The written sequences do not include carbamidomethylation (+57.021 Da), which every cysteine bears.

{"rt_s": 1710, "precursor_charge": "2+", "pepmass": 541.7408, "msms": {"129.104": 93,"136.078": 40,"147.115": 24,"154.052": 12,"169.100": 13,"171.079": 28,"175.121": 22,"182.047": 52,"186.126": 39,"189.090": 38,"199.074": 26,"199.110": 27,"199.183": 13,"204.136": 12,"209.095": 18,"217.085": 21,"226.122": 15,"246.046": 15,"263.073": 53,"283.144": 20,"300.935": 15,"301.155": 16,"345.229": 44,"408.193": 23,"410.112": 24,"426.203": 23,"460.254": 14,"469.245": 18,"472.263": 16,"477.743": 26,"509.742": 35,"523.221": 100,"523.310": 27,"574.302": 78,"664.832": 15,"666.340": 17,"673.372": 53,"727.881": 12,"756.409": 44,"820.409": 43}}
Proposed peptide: DM[+15.9949]M[+15.9949]VNDGIR
Reliability: 0.99
PTMs: oxidation on M2 and oxidation on M3; Calculated mass: 1081.4532 Da; Precursor error: +12.8 ppm; Residues whose order the peaks leave open: D1-M2, G7-I8
Labelled peaks: y1 = 175.121 | b2-CH4SO = 199.074 | b2 = 263.073 | y3 = 345.229 | b3 = 410.112 | y4 = 460.254 | p-CH4SO 2+ = 509.742 | y5 = 574.302 | y6 = 673.372 | y7-CH4SO = 756.409 | y7 = 820.409

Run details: Sample conditions: material: bacterial cells; medium: meat simulation medium; time: exponential growth phase. Proteins were cut into peptides with trypsin. Fragmentation was carried out by HCD, with Q Exactive HF-X as the instrument.